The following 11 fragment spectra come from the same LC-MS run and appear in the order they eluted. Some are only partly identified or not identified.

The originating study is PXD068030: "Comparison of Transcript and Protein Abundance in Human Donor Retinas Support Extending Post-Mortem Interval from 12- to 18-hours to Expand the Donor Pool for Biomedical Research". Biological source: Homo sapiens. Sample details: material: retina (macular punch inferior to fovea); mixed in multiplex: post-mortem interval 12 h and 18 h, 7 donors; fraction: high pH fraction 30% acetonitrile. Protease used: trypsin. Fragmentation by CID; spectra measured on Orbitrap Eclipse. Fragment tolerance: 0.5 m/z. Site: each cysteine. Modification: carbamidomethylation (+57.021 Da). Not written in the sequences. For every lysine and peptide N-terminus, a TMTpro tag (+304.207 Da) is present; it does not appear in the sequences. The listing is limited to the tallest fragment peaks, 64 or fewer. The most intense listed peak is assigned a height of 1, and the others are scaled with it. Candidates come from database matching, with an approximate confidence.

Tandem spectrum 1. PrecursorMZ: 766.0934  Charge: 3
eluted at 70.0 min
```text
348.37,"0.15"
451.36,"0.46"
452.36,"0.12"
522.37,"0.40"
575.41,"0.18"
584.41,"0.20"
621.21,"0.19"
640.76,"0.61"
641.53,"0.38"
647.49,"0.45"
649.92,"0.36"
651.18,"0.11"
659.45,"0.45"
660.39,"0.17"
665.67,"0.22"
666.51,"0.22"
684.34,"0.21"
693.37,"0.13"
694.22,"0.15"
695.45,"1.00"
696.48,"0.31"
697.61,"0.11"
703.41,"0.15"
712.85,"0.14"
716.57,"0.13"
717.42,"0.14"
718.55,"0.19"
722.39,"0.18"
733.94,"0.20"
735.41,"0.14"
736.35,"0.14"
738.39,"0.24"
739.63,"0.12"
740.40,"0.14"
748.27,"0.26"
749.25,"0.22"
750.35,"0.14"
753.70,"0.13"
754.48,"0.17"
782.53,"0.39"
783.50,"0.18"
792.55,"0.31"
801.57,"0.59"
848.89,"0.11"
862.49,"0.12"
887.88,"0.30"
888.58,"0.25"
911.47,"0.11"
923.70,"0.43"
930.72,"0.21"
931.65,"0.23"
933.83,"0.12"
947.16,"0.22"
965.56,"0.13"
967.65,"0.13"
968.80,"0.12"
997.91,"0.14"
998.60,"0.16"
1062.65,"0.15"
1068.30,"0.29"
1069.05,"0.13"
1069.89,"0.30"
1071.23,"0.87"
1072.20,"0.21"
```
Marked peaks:
y1: 451.36
y1 M+1: 452.36
y2: 522.37
b9²⁺: 647.49
y3: 659.45
y3 M+1: 660.39
b4-H2O: 703.41
b10-H2O²⁺: 718.55
b13²⁺: 887.88
b14²⁺: 923.70
y14²⁺: 947.16
b6: 965.56
Likeliest peptide: VGLFEDTNLCAIHAK, weak, 50%

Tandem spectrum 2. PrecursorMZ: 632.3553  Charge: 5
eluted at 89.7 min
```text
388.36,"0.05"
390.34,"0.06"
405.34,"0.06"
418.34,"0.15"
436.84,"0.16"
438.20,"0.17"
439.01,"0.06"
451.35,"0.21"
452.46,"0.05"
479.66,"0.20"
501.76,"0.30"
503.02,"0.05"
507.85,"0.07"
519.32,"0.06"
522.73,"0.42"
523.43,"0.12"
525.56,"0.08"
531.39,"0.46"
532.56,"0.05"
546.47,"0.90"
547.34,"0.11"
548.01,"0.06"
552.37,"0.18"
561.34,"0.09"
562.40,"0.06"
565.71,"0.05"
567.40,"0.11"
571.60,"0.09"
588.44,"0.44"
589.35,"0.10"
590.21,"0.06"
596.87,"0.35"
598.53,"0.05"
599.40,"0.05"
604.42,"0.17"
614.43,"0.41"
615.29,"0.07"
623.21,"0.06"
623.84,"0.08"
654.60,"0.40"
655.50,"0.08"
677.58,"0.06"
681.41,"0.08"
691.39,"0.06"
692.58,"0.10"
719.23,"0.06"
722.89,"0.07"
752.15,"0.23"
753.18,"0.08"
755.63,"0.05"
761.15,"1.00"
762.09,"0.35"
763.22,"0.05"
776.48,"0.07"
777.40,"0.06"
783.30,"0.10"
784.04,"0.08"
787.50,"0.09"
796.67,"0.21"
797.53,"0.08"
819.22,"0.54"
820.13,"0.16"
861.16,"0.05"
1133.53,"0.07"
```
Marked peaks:
y4²⁺: 405.34
b5²⁺: 438.20
y1: 451.35
y1 M+1: 452.46
y2: 552.37
b6²⁺: 654.60
y3: 681.41
y10-H2O²⁺: 752.15
y10²⁺: 761.15
b4: 776.48
b8²⁺: 783.30
y11-H2O²⁺: 787.50
y11²⁺: 796.67
b9²⁺: 819.22
y12²⁺: 861.16
Likeliest peptide: GLDWVKEEAPDILCLQETK selected as M+1, very strong, 98%
Molecular formula: C123[13C]21H233N27[15N]6O42S; Cleavages seen: 10 of 18; Protein match: DNA repair nuclease/redox regulator APEX1 (APEX1, P27695)

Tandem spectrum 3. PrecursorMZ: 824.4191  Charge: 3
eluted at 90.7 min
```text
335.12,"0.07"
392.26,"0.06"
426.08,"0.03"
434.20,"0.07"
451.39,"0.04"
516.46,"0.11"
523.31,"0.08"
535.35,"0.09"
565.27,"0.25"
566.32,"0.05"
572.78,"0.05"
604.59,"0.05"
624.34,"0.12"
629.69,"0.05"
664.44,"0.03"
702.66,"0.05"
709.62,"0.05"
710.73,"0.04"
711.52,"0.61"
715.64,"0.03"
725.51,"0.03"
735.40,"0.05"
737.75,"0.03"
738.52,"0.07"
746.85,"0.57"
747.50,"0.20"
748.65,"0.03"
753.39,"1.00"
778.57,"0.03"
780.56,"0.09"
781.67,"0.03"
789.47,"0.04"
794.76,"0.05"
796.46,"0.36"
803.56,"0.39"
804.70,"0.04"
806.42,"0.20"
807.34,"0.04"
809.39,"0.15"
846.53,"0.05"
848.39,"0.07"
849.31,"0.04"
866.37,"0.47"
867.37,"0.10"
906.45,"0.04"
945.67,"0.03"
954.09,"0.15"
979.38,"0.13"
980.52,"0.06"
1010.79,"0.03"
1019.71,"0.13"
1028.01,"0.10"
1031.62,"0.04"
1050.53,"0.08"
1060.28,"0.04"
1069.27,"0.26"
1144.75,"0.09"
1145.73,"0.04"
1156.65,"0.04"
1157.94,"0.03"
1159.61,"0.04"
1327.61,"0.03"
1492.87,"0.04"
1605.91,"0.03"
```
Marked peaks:
y2: 335.12
y3: 434.20
b7²⁺: 516.46
b2: 535.35
y4: 565.27
y4 M+1: 566.32
y11²⁺: 664.44
b10²⁺: 711.52
b11²⁺: 746.85
b12²⁺: 803.56
y6: 809.39
b5: 846.53
y7-H2O: 848.39
y7: 866.37
y7 M+1: 867.37
b15²⁺: 954.09
y8: 979.38
y8 M+1: 980.52
b16²⁺: 1019.71
b7: 1031.62
y9: 1050.53
b17²⁺: 1069.27
b8: 1144.75
b8 M+1: 1145.73
y11: 1327.61
b11: 1492.87
b12: 1605.91
Likeliest peptide: MVPTINAINYALGN[+0.9840]EMVCR, strong, 90%
Molecular formula: C100[13C]7H176N26[15N]2O32S3; Cleavages seen: 11 of 18; Protein match: RPE-retinal G protein-coupled receptor (RGR, P47804)

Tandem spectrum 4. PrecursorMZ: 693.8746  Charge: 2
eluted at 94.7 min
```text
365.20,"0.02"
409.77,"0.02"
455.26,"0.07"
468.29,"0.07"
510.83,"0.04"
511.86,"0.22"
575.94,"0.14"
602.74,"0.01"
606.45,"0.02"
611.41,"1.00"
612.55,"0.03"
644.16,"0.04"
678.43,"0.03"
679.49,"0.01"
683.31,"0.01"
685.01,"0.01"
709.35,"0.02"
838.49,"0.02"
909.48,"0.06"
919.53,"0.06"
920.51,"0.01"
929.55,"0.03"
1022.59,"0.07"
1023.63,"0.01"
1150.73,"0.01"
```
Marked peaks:
y3: 365.20
b1: 468.29
b7²⁺: 575.94
b3: 678.43
b3 M+1: 679.49
b4: 838.49
b5: 909.48
y8: 919.53
y8 M+1: 920.51
b6: 1022.59
b6 M+1: 1023.63
b7: 1150.73
Likeliest peptide: YPLCALQAF, strong, 90%
Molecular formula: C59[13C]7H100N12[15N]2O16S; Cleavages seen: 6 of 8

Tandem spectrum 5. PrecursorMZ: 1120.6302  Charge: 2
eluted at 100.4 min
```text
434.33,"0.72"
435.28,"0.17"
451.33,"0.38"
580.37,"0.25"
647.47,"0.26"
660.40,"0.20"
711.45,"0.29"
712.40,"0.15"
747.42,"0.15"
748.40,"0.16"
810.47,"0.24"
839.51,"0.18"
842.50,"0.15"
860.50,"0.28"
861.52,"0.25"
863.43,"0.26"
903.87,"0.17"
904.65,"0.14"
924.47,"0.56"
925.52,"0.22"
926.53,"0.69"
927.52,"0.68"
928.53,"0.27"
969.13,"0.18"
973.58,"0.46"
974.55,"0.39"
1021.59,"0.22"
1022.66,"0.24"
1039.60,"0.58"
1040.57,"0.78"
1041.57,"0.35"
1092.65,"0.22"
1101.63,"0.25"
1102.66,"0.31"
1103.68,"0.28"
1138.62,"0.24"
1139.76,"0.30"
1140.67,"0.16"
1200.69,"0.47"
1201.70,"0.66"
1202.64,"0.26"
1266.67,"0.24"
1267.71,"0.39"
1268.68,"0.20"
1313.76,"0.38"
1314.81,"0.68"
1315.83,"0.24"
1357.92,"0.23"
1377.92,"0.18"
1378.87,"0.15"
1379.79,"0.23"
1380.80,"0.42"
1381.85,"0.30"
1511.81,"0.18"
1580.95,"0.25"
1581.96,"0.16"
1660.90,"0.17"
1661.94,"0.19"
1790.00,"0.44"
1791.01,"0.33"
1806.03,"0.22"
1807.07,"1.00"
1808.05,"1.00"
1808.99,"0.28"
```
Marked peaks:
b1: 434.33
b1 M+1: 435.28
y1: 451.33
y2: 580.37
b3: 660.40
y3: 711.45
y3 M+1: 712.40
b4: 747.42
y4: 839.51
b5-H2O: 842.50
b5: 860.50
y5: 926.53
b6: 973.58
y6-H2O: 1021.59
y6-NH3: 1022.66
y6: 1039.60
b7: 1102.66
y7: 1138.62
b8: 1201.70
b8 M+1: 1202.64
y8: 1267.71
y8 M+1: 1268.68
b9: 1314.81
b9 M+1: 1315.83
y9: 1380.80
y9 M+1: 1381.85
b11-H2O: 1511.81
y11: 1580.95
y11 M+1: 1581.96
b12: 1660.90
b12 M+1: 1661.94
b13: 1790.00
b13 M+1: 1791.01
y13: 1807.07
y13 M+1: 1808.05
Likeliest peptide: EPESILQ[+0.9840]VLSQMEK, weak, 50%; or EPESILQVLSQMEK selected as M+1, weak, 40%
Protein match: Aspartate aminotransferase, cytoplasmic (GOT1, P17174)

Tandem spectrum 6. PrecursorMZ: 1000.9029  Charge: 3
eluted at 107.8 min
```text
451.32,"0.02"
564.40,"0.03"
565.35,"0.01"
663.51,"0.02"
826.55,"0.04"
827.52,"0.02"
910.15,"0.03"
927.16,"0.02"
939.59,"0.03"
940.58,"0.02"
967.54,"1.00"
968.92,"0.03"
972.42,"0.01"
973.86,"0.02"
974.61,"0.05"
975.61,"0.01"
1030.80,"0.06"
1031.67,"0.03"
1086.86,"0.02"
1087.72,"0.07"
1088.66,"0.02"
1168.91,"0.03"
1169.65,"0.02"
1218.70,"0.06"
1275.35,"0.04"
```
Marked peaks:
y1: 451.32
y2: 564.40
y2 M+1: 565.35
y3: 663.51
y4: 826.55
y4 M+1: 827.52
b10²⁺: 910.15
b3: 967.54
b13²⁺: 1030.80
Likeliest peptide: DKDDELSFMEGAIIYVIK selected as M+2, strong, 90%
Molecular formula: C118[13C]21H223N23[15N]6O40S; Cleavages seen: 7 of 17; Protein match: Abl interactor 1 (ABI1, Q8IZP0)

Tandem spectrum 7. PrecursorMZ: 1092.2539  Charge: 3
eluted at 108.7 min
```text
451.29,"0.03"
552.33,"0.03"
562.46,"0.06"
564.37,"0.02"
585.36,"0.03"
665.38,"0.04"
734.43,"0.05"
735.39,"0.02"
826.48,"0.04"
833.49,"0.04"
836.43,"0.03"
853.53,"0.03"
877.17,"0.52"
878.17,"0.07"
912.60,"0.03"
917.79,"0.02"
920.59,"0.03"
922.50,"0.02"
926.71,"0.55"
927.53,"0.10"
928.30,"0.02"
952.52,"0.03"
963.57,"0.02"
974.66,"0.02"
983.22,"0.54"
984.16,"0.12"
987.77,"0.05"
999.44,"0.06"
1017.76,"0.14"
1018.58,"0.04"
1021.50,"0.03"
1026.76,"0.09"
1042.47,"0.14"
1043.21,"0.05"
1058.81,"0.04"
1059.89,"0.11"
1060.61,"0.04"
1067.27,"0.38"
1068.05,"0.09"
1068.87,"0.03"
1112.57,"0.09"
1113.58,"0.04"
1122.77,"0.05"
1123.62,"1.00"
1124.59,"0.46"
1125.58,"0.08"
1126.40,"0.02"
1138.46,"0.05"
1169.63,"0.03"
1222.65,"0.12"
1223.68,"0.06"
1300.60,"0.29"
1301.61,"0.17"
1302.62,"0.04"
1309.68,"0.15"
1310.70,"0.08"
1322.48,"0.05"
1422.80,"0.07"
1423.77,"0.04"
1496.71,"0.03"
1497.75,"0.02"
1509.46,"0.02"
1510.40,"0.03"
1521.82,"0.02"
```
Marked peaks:
y1: 451.29
y2: 564.37
y4: 826.48
b5: 836.43
b14²⁺: 877.17
b15²⁺: 926.71
b16²⁺: 983.22
y16²⁺: 987.77
b6: 999.44
b17-H2O²⁺: 1017.76
b17²⁺: 1026.76
b18-H2O²⁺: 1067.27
b7: 1112.57
b7 M+1: 1113.58
y7: 1123.62
b8: 1169.63
y8: 1222.65
y8 M+1: 1223.68
b9: 1300.60
b9 M+1: 1301.61
y9: 1309.68
y10: 1422.80
y10 M+1: 1423.77
b11: 1496.71
b11 M+1: 1497.75
y11: 1521.82
Likeliest peptide: EMAEAYLGMPVANAVISVPAEFDLK selected as M+1, very strong, 99%
Molecular formula: C136[13C]14H239N29[15N]4O43S2; Cleavages seen: 14 of 24; Protein match: Heat shock 70 kDa protein 13 (HSPA13, P48723)

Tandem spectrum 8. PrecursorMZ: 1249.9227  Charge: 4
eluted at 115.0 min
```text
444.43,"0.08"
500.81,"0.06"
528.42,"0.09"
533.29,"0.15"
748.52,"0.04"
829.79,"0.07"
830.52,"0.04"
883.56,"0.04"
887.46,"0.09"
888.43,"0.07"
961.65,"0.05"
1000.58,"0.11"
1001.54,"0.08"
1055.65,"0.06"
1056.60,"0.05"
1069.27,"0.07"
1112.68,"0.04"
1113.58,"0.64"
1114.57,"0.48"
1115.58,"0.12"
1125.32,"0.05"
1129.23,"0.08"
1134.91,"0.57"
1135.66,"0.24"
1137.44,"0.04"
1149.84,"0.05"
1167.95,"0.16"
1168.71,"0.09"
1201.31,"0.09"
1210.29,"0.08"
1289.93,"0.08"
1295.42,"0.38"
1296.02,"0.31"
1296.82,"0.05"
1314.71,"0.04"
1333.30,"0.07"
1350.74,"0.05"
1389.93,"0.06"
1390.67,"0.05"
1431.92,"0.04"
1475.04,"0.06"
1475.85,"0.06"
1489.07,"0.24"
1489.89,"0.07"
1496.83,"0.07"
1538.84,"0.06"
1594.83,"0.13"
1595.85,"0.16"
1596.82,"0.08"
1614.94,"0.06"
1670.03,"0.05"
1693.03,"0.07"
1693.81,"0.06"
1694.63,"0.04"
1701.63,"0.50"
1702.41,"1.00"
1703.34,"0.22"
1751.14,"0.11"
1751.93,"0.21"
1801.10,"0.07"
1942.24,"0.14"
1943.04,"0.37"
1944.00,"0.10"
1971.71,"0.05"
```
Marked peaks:
b6²⁺: 500.81
y4²⁺: 528.42
b2: 533.29
y2: 883.56
b5: 887.46
b5 M+1: 888.43
b6: 1000.58
b6 M+1: 1001.54
y4: 1055.65
y4 M+1: 1056.60
y13²⁺: 1069.27
b7: 1113.58
b7 M+1: 1114.57
y25³⁺: 1134.91
y26³⁺: 1167.95
y29³⁺: 1295.42
y19²⁺: 1389.93
y21²⁺: 1475.04
y22²⁺: 1538.84
b11: 1594.83
y23²⁺: 1595.85
y25²⁺: 1701.63
y26²⁺: 1751.14
y29²⁺: 1942.24
Likeliest peptide: LDPQELLPWVVPNNQGIAQEEALHLIDEMDLN[+0.9840]GDKK selected as M+1, strong, 85%
Molecular formula: C204[13C]21H359N49[15N]6O69S; Cleavages seen: 13 of 35; Protein match: Reticulocalbin-2 (RCN2, Q14257)

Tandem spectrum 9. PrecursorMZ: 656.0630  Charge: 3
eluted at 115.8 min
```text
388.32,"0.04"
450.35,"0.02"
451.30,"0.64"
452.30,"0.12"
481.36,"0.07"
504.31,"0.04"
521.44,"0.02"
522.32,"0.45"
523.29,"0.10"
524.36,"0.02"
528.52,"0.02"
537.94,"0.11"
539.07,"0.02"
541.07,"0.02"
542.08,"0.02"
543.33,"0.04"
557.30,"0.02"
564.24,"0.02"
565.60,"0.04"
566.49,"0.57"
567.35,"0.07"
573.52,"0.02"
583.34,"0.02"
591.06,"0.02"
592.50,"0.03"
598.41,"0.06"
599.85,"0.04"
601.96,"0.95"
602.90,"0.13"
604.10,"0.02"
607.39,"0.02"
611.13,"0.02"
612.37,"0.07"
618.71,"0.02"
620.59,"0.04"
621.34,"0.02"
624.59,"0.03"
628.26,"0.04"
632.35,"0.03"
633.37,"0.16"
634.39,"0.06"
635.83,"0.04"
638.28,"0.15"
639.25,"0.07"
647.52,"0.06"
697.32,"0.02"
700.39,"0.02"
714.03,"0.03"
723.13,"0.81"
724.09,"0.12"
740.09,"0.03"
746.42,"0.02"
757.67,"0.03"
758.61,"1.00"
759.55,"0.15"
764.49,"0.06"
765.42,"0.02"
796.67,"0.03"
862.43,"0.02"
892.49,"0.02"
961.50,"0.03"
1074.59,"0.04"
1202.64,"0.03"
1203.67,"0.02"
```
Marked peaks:
y1: 451.30
y1 M+1: 452.30
b6²⁺: 481.36
y2-H2O: 504.31
y2: 522.32
y2 M+1: 523.29
b7²⁺: 537.94
b8²⁺: 566.49
b9²⁺: 601.96
b3: 632.35
y3-H2O: 633.37
b11²⁺: 723.13
b12²⁺: 758.61
y4: 764.49
y4 M+1: 765.42
b5: 862.43
y6: 892.49
b6: 961.50
b7: 1074.59
b9: 1202.64
b9 M+1: 1203.67
Likeliest peptide: N[+0.9840]LVTEVLGALEAK, strong, 95%
Molecular formula: C76[13C]14H154N16[15N]4O27; Cleavages seen: 8 of 12; Protein match: Receptor expression-enhancing protein 6 (REEP6, Q96HR9)

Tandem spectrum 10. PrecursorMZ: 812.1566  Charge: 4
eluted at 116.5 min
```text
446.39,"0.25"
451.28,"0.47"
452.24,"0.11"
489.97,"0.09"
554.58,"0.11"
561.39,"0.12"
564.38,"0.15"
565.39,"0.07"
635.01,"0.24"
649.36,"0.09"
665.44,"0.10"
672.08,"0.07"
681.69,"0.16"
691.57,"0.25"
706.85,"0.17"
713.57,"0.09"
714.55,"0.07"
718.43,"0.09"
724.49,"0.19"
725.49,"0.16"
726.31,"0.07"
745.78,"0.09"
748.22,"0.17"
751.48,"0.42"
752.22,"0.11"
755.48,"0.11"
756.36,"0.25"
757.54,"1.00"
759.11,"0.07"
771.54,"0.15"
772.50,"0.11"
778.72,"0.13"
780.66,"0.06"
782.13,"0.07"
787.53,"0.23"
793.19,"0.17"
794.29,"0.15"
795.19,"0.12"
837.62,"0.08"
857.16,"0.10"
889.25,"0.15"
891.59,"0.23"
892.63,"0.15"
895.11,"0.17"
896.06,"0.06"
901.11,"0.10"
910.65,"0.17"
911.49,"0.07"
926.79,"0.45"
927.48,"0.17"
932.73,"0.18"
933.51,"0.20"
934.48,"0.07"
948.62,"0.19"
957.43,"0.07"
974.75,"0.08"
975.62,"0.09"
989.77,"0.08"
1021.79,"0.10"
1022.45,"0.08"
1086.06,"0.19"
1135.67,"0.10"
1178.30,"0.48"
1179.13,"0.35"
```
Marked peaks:
y5²⁺: 446.39
y1: 451.28
y1 M+1: 452.24
y2: 564.38
y2 M+1: 565.39
y8²⁺: 649.36
y3: 665.44
b11²⁺: 771.54
y10²⁺: 787.53
y5: 891.59
y5 M+1: 892.63
b13²⁺: 910.65
y13²⁺: 989.77
b17²⁺: 1178.30
Likeliest peptide: PAVEAYGEFLCMFEENYPETLK, very strong, 99%
Molecular formula: C136[13C]14H223N27[15N]4O44S2; Cleavages seen: 9 of 21; Protein match: SEC14-like protein 2 (SEC14L2, O76054)

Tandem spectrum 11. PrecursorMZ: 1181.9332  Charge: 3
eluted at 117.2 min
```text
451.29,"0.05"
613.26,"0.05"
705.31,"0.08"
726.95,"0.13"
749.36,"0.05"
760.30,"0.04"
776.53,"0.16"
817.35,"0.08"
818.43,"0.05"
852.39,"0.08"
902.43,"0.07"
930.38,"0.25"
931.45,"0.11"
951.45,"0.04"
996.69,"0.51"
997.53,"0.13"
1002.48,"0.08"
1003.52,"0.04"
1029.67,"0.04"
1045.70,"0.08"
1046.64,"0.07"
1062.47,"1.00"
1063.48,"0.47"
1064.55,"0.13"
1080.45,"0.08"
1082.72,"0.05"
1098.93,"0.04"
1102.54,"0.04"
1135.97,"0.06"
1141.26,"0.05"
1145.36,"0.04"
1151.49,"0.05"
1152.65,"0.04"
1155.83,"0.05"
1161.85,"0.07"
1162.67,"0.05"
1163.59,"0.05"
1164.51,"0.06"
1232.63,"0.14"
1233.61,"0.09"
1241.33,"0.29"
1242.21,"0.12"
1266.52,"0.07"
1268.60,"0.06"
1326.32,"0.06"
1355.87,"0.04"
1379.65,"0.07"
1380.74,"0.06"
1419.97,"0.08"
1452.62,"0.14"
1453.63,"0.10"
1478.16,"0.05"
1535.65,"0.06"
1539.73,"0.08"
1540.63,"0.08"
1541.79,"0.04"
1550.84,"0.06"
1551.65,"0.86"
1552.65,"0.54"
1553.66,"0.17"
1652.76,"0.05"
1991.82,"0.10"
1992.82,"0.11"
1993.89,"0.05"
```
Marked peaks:
y6: 705.31
b11²⁺: 726.95
b5: 749.36
b12²⁺: 776.53
y7: 852.39
b7: 951.45
y17²⁺: 996.69
b16²⁺: 1002.48
y9: 1062.47
y9 M+1: 1063.48
b8: 1080.45
b17²⁺: 1082.72
b9: 1151.49
b9 M+1: 1152.65
y11: 1232.63
y11 M+1: 1233.61
b20²⁺: 1241.33
b10: 1266.52
y12: 1379.65
y12 M+1: 1380.74
b11: 1452.62
b11 M+1: 1453.63
y13: 1539.73
y13 M+1: 1540.63
b12: 1551.65
b12 M+1: 1552.65
y14: 1652.76
Likeliest peptide: QTSGATTEADWVPLELCFGIPLFSSELNR selected as M+1, very strong, 99%
Molecular formula: C152[13C]7H245N37[15N]2O50S; Cleavages seen: 14 of 28; Protein match: Protein FAM91A1 (FAM91A1, Q658Y4)